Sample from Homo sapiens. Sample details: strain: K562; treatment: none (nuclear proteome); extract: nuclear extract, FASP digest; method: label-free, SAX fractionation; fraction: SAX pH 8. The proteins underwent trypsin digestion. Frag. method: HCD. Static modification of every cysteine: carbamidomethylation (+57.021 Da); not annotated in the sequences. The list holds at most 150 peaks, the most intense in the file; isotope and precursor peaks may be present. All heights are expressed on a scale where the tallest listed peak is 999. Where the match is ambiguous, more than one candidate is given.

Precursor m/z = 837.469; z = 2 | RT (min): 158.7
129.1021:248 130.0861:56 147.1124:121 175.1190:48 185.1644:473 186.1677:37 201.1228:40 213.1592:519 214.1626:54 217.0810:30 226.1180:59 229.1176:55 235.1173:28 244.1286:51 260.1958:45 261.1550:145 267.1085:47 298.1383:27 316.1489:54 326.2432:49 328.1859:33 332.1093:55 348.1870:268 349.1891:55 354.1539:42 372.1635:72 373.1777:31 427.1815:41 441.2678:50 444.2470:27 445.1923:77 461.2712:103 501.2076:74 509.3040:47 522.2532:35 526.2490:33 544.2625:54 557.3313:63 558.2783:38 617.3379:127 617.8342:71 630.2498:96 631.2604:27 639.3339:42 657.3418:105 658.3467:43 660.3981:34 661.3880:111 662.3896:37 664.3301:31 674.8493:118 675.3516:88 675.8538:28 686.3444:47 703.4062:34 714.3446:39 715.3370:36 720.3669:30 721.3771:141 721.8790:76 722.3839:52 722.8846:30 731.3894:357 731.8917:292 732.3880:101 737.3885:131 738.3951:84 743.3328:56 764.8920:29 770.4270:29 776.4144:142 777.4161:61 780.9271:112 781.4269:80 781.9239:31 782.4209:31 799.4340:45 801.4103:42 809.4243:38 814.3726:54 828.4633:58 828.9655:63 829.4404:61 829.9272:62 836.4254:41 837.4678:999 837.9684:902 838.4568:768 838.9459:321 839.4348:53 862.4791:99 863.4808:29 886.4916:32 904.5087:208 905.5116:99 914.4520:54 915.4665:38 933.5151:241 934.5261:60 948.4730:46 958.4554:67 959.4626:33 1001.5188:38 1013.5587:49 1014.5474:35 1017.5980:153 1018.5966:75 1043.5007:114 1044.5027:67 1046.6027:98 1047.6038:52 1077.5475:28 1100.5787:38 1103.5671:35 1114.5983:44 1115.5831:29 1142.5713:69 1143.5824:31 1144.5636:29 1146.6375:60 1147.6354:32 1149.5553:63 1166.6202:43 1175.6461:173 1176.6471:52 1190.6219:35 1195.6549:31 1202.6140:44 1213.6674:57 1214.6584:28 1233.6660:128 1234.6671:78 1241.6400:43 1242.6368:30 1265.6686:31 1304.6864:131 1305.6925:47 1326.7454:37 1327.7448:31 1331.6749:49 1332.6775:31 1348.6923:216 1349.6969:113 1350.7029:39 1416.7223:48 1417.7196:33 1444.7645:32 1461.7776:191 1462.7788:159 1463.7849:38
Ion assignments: y1+ +K 147.1124, y2+ +N 261.1550, y3+ +S 348.1870, y4+ +L 461.2712, y6+ +SL 661.3880, y7+ +D 776.4144, y8+ +K 904.5087, y9+ +I 1017.5980, y9++ 509.3040, y10+ +E 1146.6375, y11+ +S 1233.6660, y11++ 617.3379, y12+ +D 1348.6923, y12++ 674.8493, y13+ +I 1461.7776, y13++ 731.3894, y14++ +V 780.9271, b2+ +IV 213.1592, b3+ +I 326.2432, b4+ +D 441.2678, b6+ +SE 657.3418, b7+ +I 770.4270, b9+ +KD 1013.5587, b10+ +S 1100.5787, b11+ +L 1213.6674, b12+ +L 1326.7454, y1-H2O+ 129.1021, y1-NH3+ 130.0861, y2-NH3+ 244.1286, y4-NH3+ 444.2470, y5-NH3+ 557.3313, y8-H2O+ 886.4916, y12-NH3+ 1331.6749, b6-H2O+ 639.3339, b11-H2O+ 1195.6549, a2+ 185.1644, precursor-H2O++ 828.4633, precursor++ 837.4678, int SL 201.1228, int SE 217.0810, int ID 229.1176, int IDS-H2O 298.1383, int IDS 316.1489, int VID 328.1859, int DSE 332.1093, int IDSE 445.1923, a2+ 13C 186.1677, b2+ 13C 214.1626, y3+ 13C 349.1891, y11++ 13C 617.8342, b6+ 13C 658.3467, y6+ 13C 662.3896, y12++ 13C 675.3516, y12++ 13C2 675.8538, y13++ 13C 731.8917, y13++ 13C2 732.3880, y7+ 13C 777.4161, y14++ 13C 781.4269, y14++ 13C2 781.9239, y14++ 13C3 782.4209, precursor-H2O++ 13C 828.9655, precursor++ 13C 837.9684, y8+ 13C 905.5116, y9+ 13C 1018.5966, y10+ 13C 1147.6354, y11+ 13C 1234.6671, b12+ 13C 1327.7448, y12-NH3+ 13C 1332.6775, y12+ 13C 1349.6969, y12+ 13C2 1350.7029, y13+ 13C 1462.7788, y13+ 13C2 1463.7849
Best candidate: IVIDSEIKDSLLSNK
Probability correct: 0.99
PTMs: none | Theoretical neutral mass: 1672.9247 Da | Bond coverage: 14 of 14 | Precursor neutral mass: 1672.923 Da | Residues whose order the peaks leave open: none